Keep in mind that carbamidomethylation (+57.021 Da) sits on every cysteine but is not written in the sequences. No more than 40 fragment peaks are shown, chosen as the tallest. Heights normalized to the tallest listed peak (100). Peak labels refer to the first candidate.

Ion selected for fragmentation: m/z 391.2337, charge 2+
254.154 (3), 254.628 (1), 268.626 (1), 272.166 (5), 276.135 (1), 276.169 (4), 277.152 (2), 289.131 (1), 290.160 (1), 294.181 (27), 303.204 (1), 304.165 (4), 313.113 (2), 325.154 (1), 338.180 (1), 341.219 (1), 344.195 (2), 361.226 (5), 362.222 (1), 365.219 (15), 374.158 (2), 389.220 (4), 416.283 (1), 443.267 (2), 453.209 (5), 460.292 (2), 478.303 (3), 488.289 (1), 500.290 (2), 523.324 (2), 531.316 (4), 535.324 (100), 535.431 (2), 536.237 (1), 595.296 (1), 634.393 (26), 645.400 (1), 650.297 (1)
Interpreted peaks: [(294.181, "y2 +FK"), (365.219, "y3 +A"), (478.303, "y4 +L"), (535.324, "y5 +G"), (634.393, "y6 +V"), (304.165, "b3 +FVG"), (488.289, "b5 +LA"), (277.152, "y2-NH3"), (460.292, "y4-H2O"), (276.169, "a3"), (341.219, "internal-VGLA"), (389.220, "internal-GLAF")]
Best candidate: FVGLAFK
Probability: 0.99
Formula: C40H60N8O8 | Monoisotopic mass: 780.4534 Da | Mass error: -0.7 ppm | Intensity explained: 79% | Cleavages seen: 5 of 6 | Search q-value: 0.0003 | Taxon: Myxococcus xanthus

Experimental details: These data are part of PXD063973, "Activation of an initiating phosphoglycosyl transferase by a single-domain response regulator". Origin (species): Myxococcus xanthus DK 1622. Experimental condition: strain: DK1622 background; material: cells. The peptides result from digestion with trypsin. The fragmentation method was HCD, and the measurements were made on Orbitrap Exploris 480.